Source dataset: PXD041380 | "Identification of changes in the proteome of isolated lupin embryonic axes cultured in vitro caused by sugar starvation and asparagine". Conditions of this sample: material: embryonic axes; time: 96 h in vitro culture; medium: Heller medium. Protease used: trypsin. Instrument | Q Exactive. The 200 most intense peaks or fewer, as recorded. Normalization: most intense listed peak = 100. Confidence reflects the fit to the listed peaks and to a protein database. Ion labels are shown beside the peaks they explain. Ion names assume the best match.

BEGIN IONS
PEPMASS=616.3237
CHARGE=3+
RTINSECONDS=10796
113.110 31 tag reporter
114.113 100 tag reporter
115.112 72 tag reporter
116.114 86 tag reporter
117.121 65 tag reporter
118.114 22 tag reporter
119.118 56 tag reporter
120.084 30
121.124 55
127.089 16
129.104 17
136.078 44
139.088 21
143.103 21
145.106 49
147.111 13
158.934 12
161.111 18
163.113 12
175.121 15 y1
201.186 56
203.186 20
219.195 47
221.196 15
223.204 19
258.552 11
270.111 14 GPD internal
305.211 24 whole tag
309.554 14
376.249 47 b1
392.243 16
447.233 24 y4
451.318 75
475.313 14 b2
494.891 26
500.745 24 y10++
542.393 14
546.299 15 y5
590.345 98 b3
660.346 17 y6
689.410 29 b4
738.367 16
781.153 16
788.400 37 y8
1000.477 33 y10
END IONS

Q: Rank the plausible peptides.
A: {"(+304.21)-AVDVTGPDGANVQGSR": "firm, 99%"}